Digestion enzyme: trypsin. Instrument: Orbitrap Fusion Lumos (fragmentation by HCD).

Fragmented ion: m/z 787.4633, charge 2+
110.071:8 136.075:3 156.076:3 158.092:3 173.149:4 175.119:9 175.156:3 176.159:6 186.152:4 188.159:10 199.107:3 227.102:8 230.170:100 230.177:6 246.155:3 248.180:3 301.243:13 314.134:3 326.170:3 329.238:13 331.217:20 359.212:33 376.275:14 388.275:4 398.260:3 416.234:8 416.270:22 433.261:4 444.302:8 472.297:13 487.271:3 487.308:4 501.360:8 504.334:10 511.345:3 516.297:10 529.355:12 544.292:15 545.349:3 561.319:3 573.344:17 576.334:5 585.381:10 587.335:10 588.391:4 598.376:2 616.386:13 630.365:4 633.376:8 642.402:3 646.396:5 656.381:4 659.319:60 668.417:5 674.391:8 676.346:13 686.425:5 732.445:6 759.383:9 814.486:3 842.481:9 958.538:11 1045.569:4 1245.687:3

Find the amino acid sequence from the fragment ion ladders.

Charge 2+ and m/z 787.4633 put the neutral mass of the precursor at 1572.912 Da.

From the C-terminus, the y series, with water plus one proton (19.018) as its origin:
y1 376.275: +357.257 = K(+229.16)
y2 504.334: +128.059 = Q
y3 633.376: +129.042 = E
y4 732.445: +99.069 = V
y6 958.538: +226.093 = a gap that may be E + P (this step gives no order)
y7 1045.569: +87.031 = S
y9 1245.687: +200.118 = a gap that may be L/I + S, or T + V (this step gives no order)
End of the y ladder to MH+: 328.23 = V with the terminal +229.16

b ions in order from the N-terminus, measured from a proton (1.007):
b1 329.238: +328.231 = V with the terminal +229.16
b2 416.270: +87.032 = S
b3 529.355: +113.085 = L/I
b4 616.386: +87.031 = S
b6 842.481: +226.095 = a gap that may be E + P (this step gives no order)

Sequence with mass gaps: (tmt)-VSLS[226.095]VEQK(tmt). L = Leu or Ile.

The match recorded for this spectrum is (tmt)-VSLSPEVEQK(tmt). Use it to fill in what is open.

The gap of 226.095 is PE, calculated 226.095.
Calculated mass 1572.913 Da; observed 1572.912 Da.

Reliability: 99%
Interpreted peaks:
mz,ion
230.170,whole tag
301.243,a1
314.134,int(SPE)
326.170,int(PEV)
329.238,b1
376.275,y1
388.275,a2
398.260,b2-H2O
416.270,b2
487.308,y2-NH3
501.360,a3
504.334,y2
511.345,b3-H2O
529.355,b3
588.391,a4
598.376,b4-H2O
616.386,b4
633.376,y3
732.445,y4
814.486,a6
842.481,b6
958.538,y6
1045.569,y7
1245.687,y9